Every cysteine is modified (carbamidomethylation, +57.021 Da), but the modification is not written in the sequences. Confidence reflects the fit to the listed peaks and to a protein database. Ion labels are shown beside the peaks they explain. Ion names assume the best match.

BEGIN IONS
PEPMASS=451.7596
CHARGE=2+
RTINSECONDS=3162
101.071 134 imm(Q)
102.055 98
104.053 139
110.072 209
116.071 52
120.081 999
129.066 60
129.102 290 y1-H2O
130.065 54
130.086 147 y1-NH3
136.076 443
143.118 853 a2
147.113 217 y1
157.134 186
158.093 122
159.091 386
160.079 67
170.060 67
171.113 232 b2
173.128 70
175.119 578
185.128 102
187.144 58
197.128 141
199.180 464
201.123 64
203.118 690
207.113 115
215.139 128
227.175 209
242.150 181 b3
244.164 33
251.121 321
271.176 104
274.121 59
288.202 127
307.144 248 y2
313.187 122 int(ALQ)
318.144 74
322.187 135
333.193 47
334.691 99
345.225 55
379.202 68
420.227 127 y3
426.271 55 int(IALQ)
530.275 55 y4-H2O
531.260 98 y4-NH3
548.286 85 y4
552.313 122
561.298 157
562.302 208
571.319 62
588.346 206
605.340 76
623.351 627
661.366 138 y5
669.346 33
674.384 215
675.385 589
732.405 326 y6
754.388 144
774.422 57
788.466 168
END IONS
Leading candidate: GIALQLCK
Confidence in the match: 0.99
Modifications: only the fixed ones
Calculated monoisotopic mass: 901.5055 Da
Precursor mass error: -1.0 ppm
Cleavages seen: 6 of 7
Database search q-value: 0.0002
Protein: Dehydrogenase/reductase SDR family member 1 (DHRS1, Q96LJ7)
Residues: 22-29
Protein's organism: Homo sapiens
Measured neutral mass: 901.505 Da

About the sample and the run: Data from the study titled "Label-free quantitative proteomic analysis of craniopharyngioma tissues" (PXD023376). Organism: Homo sapiens. Label-free proteomic comparison of the two craniopharyngioma subtypes, adamantinomatous (ACP) and papillary (PCP), using frozen tumor tissue. Six ACP and six PCP tumors were each analysed by single-run LC-MS/MS to find subtype-associated protein changes. Experimental condition: material: tumor tissue; clinical group: adamantinomatous craniopharyngioma. Proteins were proteolysed with trypsin. MS instrument: Q Exactive Plus | fragmentation: HCD.